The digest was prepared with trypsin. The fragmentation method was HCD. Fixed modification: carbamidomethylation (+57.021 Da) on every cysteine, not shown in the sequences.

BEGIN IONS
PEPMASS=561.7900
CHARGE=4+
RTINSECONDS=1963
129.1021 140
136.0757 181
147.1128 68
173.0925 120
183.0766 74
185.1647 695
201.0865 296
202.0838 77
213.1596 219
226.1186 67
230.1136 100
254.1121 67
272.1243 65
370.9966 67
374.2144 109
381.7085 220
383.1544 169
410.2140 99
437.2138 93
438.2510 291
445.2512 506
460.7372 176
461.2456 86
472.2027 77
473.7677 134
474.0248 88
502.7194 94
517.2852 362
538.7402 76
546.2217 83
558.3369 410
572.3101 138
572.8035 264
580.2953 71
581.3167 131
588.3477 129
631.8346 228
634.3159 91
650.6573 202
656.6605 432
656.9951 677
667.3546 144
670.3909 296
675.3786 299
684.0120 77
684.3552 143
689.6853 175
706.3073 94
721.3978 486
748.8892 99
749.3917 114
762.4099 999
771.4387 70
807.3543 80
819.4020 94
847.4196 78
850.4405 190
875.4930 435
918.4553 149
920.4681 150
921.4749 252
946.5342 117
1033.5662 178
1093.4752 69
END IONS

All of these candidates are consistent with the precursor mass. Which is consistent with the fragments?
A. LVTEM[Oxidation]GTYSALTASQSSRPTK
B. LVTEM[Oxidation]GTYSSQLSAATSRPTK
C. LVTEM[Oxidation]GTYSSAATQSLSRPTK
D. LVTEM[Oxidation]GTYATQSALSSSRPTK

D: LVTEM[Oxidation]GTYATQSALSSSRPTK. Ion types: b and y; matched: 6 for A, 5 for B, 5 for C and 16 for D.

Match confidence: 0.90
Ion assignments: 147.1128 y1 +K | 588.3477 y5 | 675.3786 y6 +S | 762.4099 y7 +S | 381.7085 y7 2+ | 875.4930 y8 +L | 438.2510 y8 2+ | 946.5342 y9 +A | 473.7677 y9 2+ | 1033.5662 y10 +S | 517.2852 y10 2+ | 581.3167 y11 2+ +Q | 631.8346 y12 2+ +T | 667.3546 y13 2+ +A | 748.8892 y14 2+ +Y | 213.1596 b2 +LV | 129.1021 y1-H2O | 572.3101 y11-H2O 2+ | 572.8035 y11-NH3 2+ | 819.4020 y16-NH3 2+ | 684.3552 b7-CH4SO | 847.4196 b8-CH4SO | 918.4553 b9-CH4SO | 185.1647 a2 | 173.0925 internal AT | 230.1136 internal TQ | 136.0757 imm(Y) | 749.3917 y14 2+ M+1